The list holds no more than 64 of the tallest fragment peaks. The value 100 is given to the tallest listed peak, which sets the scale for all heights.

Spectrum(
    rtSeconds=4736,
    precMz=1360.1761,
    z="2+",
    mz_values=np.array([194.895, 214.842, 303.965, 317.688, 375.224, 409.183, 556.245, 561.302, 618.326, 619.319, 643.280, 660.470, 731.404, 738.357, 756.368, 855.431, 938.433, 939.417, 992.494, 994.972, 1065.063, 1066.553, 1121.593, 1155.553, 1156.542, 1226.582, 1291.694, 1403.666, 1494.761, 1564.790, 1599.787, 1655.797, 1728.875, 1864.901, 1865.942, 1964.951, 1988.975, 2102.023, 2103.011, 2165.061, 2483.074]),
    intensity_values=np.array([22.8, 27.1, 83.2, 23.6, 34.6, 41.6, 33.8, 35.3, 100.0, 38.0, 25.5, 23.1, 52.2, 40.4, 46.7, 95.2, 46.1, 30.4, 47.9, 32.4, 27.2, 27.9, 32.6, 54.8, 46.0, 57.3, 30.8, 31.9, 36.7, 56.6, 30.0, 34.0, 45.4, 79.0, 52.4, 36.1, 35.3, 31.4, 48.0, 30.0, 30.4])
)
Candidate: AEAHFSLVHYAGTVDYNIIGWLDK, 0.99
Modifications: none | Precursor error: -2.4 ppm | Intensity explained: 59% | Bonds covered: 14 of 23 | From protein: Myosin-4 (Myh4, Q5SX39) | Residues: 576-599
Assigned peaks: {"375.22": "y3", "561.30": "y4", "618.33": "y5", "731.40": "y6", "1121.59": "y9", "1564.79": "y14", "1864.90": "y16", "409.18": "b4", "556.25": "b5", "643.28": "b6", "756.37": "b7", "855.43": "b8", "992.49": "b9", "1155.55": "b10", "1226.58": "b11", "938.43": "b17(2+)", "1988.98": "b18", "994.97": "b18(2+)", "2102.02": "b19", "738.36": "b7-18", "2103.01": "b19 iso1"}

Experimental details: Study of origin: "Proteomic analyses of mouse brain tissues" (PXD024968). The sample material stems from Mus musculus. enzyme=trypsin. Acquired on Q Exactive HF with HCD.